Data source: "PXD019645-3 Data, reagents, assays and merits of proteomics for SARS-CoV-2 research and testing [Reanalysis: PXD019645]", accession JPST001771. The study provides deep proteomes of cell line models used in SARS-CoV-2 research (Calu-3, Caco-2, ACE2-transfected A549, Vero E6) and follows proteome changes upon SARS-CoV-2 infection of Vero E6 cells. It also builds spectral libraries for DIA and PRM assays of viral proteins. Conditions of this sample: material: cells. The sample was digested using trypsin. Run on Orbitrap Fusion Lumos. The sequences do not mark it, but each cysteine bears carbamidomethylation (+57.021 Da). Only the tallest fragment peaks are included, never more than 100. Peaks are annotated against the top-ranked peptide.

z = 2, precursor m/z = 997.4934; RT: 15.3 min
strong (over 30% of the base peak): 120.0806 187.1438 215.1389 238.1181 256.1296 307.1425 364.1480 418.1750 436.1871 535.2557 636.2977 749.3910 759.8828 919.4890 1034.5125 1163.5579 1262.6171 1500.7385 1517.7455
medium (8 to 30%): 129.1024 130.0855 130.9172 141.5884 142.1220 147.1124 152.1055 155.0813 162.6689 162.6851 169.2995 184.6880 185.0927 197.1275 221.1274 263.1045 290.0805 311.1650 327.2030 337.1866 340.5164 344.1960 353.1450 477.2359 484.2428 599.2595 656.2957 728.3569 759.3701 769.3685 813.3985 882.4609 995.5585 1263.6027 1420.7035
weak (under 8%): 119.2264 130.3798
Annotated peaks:
m/z 147.11: y1
m/z 307.14: y2
m/z 436.19: y3
m/z 535.26: y4
m/z 636.30: y5
m/z 749.39: y6
m/z 919.49: y8
m/z 1034.51: y9
m/z 1163.56: y10
m/z 1262.62: y11
m/z 1420.70: y13
m/z 1517.75: y14
m/z 759.37: y14^2+
m/z 215.14: b2
m/z 477.24: b4
m/z 129.10: y1-H2O
m/z 130.09: y1-NH3
m/z 418.18: y3-H2O
m/z 1500.74: y14-NH3
m/z 197.13: b2-H2O
m/z 344.20: b3-H2O
m/z 813.40: b8-H2O
m/z 187.14: a2
m/z 155.08: internal PG
m/z 238.12: internal PGT-H2O
m/z 256.13: internal PGT
m/z 290.08: internal EC
m/z 364.15: internal TFD
m/z 120.08: immonium F
First choice: LTFDPGTVEDGLLTVECK
Match probability: 99%
Modifications: only the fixed ones
Molecular formula: C87H140N20O31S
Share of listed intensity explained: 76%
Bonds covered: 13 of 17
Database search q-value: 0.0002
Neutral mass: 1992.972 Da